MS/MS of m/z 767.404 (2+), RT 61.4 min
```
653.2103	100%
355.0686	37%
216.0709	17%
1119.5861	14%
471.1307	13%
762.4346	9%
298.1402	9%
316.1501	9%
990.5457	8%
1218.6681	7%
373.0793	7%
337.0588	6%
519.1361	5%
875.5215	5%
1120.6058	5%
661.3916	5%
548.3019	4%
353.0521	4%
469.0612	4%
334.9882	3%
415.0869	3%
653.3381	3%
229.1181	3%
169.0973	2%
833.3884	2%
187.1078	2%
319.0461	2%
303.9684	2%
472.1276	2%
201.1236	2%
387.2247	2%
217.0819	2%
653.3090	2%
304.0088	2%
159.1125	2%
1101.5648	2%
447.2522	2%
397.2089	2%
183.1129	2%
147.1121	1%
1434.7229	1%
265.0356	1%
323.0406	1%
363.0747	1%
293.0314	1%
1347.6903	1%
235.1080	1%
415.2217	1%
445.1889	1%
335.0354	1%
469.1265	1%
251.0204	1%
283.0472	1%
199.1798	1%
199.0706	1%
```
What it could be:
1. VSEVEDLTLTNSVK: 0.99
Modified residues: none
Monoisotopic mass: 1532.7934 Da
Explained intensity: 27%
Bonds covered: 11 of 13
Protein match: Rp1-like 1b (rp1l1b, E7F542)
Location: 1810-1823
Species: Danio rerio
Labelled peaks: 147.11 [y1+], 159.11 [a2+], 169.10 [b2-H2O+], 187.11 [b2+], 298.14 [b3-H2O+], 316.15 [b3+], 387.22 [a4+], 397.21 [b4-H2O+], 415.22 [b4+], 445.19 [int. SEVE], 447.25 [y4+], 548.30 [y5+], 661.39 [y6+], 762.43 [y7+], 875.52 [y8+], 990.55 [y9+], 1101.56 [y10-H2O+], 1119.59 [y10+], 1218.67 [y11+], 1347.69 [y12+], 1434.72 [y13+]

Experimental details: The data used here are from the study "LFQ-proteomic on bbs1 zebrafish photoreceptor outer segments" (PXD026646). Organism(s): Danio rerio. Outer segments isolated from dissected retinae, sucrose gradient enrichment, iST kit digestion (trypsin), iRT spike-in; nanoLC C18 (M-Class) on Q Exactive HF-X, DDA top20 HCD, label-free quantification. Experimental condition: material: photoreceptor outer segments (retina); genotype: wild type sibling; time: adult, 5 months; extract: sucrose gradient enriched outer segments. Enzymatic digestion was performed using trypsin. Fragmentation mode: HCD.